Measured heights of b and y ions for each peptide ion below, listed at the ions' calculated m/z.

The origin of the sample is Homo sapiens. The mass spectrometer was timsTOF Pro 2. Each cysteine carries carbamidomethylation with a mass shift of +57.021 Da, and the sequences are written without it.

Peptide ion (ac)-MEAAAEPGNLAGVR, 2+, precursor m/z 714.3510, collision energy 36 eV
[303.101,25] = b2;
[331.209,9] = y3;
[374.138,67] = b3;
[402.246,10] = y4;
[445.175,41] = b4;
[515.330,9] = y5;
[516.212,19] = b5;
[629.373,12] = y6;
[645.255,9] = b6;
[686.394,14] = y7;
[783.447,100] = y8;
[912.490,30] = y9;
[983.527,24] = y10;
[1026.456,1] = b10;
[1054.564,12] = y11;
[1125.601,12] = y12;
[1254.644,6] = y13

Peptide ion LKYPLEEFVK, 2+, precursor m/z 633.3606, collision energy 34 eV
[242.186,79] = b2;
[393.250,100] = y3;
[405.250,97] = b3;
[651.335,15] = y5;
[764.419,80] = y6;
[861.472,80] = y7;
[1024.535,89] = y8

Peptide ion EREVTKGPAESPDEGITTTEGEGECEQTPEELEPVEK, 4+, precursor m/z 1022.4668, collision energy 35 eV
[276.155,65] = y2;
[375.224,44] = y3;
[472.277,100] = y4;
[535.274,100] = y9++;
[549.283,53] = b10++;
[585.798,65] = y10++;
[601.319,57] = y5;
[615.310,58] = b5;
[641.325,9] = b12++;
[649.827,46] = y11++;
[698.839,55] = b13++;
[714.403,81] = y6;
[743.405,10] = b6;
[794.364,51] = y13++;
[843.446,43] = y7;
[848.413,48] = b16++;
[887.396,42] = y15++;
[898.937,57] = b17++;
[980.428,84] = y17++;
[1069.541,57] = y9;
[1093.016,52] = b21++;
[1095.473,37] = y19++;
[1170.589,36] = y10;
[1184.591,23] = b11;
[1186.048,79] = b23++;
[1196.521,50] = y21++;
[1250.570,37] = b24++;
[1298.647,23] = y11;
[1330.585,42] = b25++;
[1459.136,9] = b27++;
[1509.659,81] = b28++;
[1587.721,21] = y13

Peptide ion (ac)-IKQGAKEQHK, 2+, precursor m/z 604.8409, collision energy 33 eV
[284.172,26] = y2;
[412.255,35] = b3;
[469.277,26] = b4;
[540.314,24] = b5;
[669.368,44] = y5;
[740.405,100] = y6;
[797.426,5] = y7;
[797.452,4] = b7;
[925.485,38] = y8;
[925.510,5] = b8;
[1053.580,20] = y9

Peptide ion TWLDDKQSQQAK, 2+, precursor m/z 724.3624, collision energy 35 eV
[288.134,18] = b2;
[346.208,17] = y3;
[401.218,35] = b3;
[474.267,52] = y4;
[516.245,16] = b4;
[561.299,100] = y5;
[631.272,38] = b5;
[689.358,59] = y6;
[817.453,55] = y7;
[887.426,9] = b7;
[932.480,66] = y8;
[974.458,49] = b8;
[1047.506,56] = y9;
[1102.516,38] = b9;
[1160.591,77] = y10

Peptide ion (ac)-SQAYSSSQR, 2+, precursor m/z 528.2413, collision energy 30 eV
[258.108,7] = b2;
[303.178,10] = y2;
[329.146,17] = b3;
[390.210,9] = y3;
[477.242,31] = y4;
[492.209,2] = b4;
[564.274,100] = y5;
[579.241,2] = b5;
[727.337,95] = y6;
[753.305,9] = b7;
[798.374,49] = y7;
[926.433,6] = y8

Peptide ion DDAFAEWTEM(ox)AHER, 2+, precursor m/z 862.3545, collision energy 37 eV
[302.098,100] = b3;
[441.220,59] = y3;
[512.258,36] = y4;
[520.204,39] = b5;
[649.246,37] = b6;
[659.293,24] = y5;
[788.336,82] = y6;
[835.326,24] = b7;
[889.383,43] = y7;
[936.373,32] = b8;
[1075.463,61] = y8;
[1204.505,21] = y9;
[1212.451,39] = b10;
[1275.542,40] = y10

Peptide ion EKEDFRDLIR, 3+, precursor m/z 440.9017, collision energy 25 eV
[288.203,25] = y2;
[387.187,5] = b3;
[401.287,10] = y3;
[403.196,28] = b6++;
[410.245,100] = y6++;
[467.759,51] = y7++;
[502.214,20] = b4;
[516.314,26] = y4;
[532.280,92] = y8++;
[596.328,16] = y9++

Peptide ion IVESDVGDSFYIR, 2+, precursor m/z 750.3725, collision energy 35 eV
[213.160,13] = b2;
[288.203,23] = y2;
[342.202,35] = b3;
[429.234,29] = b4;
[451.266,23] = y3;
[544.261,28] = b5;
[598.335,11] = y4;
[643.330,40] = b6;
[685.367,39] = y5;
[700.351,24] = b7;
[800.394,18] = y6;
[815.378,14] = b8;
[857.415,100] = y7;
[902.410,13] = b9;
[956.484,38] = y8;
[1049.479,15] = b10;
[1071.510,30] = y9;
[1158.543,29] = y10;
[1212.542,19] = b11;
[1287.585,45] = y11;
[1386.654,25] = y12

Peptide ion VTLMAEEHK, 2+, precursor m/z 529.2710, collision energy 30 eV
[284.172,26] = y2;
[314.207,17] = b3;
[413.214,22] = y3;
[445.248,23] = b4;
[542.257,26] = y4;
[613.294,45] = y5;
[744.334,100] = y6;
[857.419,69] = y7;
[911.429,10] = b8;
[958.466,45] = y8

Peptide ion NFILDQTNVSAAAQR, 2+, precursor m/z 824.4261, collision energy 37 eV
[262.119,28] = b2;
[303.178,12] = y2;
[374.215,32] = y3;
[375.203,100] = b3;
[445.252,20] = y4;
[488.287,28] = b4;
[516.289,23] = y5;
[603.314,48] = b5;
[603.321,70] = y6;
[702.389,48] = y7;
[731.372,29] = b6;
[816.432,42] = y8;
[832.420,17] = b7;
[917.480,49] = y9;
[946.463,12] = b8;
[1045.531,37] = b9;
[1045.538,32] = y10;
[1132.563,4] = b10;
[1160.565,50] = y11;
[1203.600,7] = b11;
[1273.650,50] = y12;
[1274.638,14] = b12;
[1345.675,6] = b13;
[1386.734,10] = y13;
[1473.733,1] = b14

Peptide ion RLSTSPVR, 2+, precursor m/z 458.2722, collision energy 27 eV
[270.192,8] = b2;
[458.272,100] = y4;
[545.304,13] = b5;
[559.320,6] = y5;
[642.357,3] = b6;
[646.352,4] = y6;
[741.425,23] = b7;
[759.436,9] = y7

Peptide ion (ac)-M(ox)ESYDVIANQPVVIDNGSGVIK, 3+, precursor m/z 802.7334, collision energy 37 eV
[260.197,58] = y2;
[319.096,52] = b2;
[406.128,50] = b3;
[416.287,39] = y4;
[451.751,68] = y9++;
[503.319,38] = y5;
[569.191,17] = b4;
[599.346,100] = y12++;
[674.383,75] = y7;
[684.218,38] = b5;
[720.396,53] = y14++;
[755.915,28] = y15++;
[783.287,61] = b6;
[789.410,34] = y8;
[812.457,41] = y16++;
[896.371,51] = b7;
[902.494,59] = y9;
[919.505,21] = y18++;
[967.408,9] = b8;
[1001.036,68] = y19++;
[1001.563,44] = y10;
[1044.552,82] = y20++;
[1109.073,50] = y21++;
[1197.684,38] = y12;
[1209.509,9] = b10;
[1325.742,9] = y13;
[1439.785,19] = y14